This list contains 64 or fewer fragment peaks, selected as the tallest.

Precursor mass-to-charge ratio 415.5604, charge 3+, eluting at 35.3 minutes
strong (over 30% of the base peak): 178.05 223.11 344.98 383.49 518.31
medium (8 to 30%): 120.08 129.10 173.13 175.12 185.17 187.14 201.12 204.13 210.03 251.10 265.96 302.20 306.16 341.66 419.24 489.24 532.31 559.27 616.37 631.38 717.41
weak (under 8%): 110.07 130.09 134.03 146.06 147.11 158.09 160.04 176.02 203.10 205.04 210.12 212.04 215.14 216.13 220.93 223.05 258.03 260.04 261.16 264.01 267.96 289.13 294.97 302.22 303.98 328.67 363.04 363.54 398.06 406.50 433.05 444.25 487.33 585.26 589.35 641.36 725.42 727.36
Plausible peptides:
1. SKVEDPAVIMR, 0.99
Formula: C53H93N15O17S
Precursor error: -0.1 ppm
Explained intensity: 20%
Protein match: Rho GTPase-activating protein 25 (ARHGAP25, P42331)
Position in protein: 323-333
Taxon: Homo sapiens
Neutral mass: 1243.659 Da
Order not shown by the fragments: S1-K2, V3-E4
Peaks accounted for: 158.09 [y1-NH3], 175.12 [y1], 210.12 [y3^2], 216.13 [b2], 289.13 [y2-NH3], 306.16 [y2], 328.67 [b6^2], 419.24 [y3], 444.25 [b4], 518.31 [y4], 559.27 [b5], 589.35 [y5], 727.36 [b7]

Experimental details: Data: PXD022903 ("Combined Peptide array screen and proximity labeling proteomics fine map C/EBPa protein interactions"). Sampled organism(s): Homo sapiens. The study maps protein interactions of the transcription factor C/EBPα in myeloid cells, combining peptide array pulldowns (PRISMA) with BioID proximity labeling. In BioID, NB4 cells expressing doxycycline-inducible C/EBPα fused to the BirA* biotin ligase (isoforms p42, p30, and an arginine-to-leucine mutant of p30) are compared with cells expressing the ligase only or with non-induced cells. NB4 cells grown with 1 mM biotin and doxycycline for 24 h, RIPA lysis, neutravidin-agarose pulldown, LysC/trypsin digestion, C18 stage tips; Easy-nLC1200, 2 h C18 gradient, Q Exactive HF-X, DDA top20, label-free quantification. Experimental condition: strain: NB4; material: cells; genotype: BirA* ligase only (control); extract: neutravidin pulldown of biotinylated proteins; method: BioID, label-free DDA, Q Exactive HF-X. The proteins were cleaved with trypsin. Fragmented using HCD.